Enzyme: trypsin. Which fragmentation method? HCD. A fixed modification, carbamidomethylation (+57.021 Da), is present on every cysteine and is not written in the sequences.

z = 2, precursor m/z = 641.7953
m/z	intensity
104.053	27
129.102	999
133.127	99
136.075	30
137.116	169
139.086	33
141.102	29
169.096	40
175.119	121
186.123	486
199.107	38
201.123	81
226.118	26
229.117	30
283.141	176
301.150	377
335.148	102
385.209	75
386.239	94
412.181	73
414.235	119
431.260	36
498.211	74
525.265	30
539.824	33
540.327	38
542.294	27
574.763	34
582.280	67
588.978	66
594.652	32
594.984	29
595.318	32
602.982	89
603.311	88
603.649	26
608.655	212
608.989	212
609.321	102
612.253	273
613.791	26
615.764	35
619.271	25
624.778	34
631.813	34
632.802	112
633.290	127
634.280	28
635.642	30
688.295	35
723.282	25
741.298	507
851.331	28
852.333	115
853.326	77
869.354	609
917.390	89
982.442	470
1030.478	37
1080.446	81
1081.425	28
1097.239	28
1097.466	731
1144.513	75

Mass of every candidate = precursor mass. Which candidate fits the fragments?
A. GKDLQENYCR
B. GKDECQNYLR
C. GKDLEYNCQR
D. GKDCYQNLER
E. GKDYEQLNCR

Option: A; peptide: GKDLQENYCR.

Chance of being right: 0.99
Peak identities: 136.08 (imm Y), 169.10 (b2-NH3+), 175.12 (y1+), 186.12 (b2+), 201.12 (internal DL-CO), 229.12 (internal DL), 283.14 (b3-H2O+), 301.15 (b3+), 335.15 (y2+), 386.24 (a4+), 414.24 (b4+), 498.21 (y3+), 525.27 (b5-NH3+), 542.29 (b5+), 612.25 (y4+), 633.29 (p-NH3++), 723.28 (y5-H2O+), 741.30 (y5+), 852.33 (y6-NH3+), 869.35 (y6+), 982.44 (y7+), 1080.45 (y8-NH3+), 1097.47 (y8+)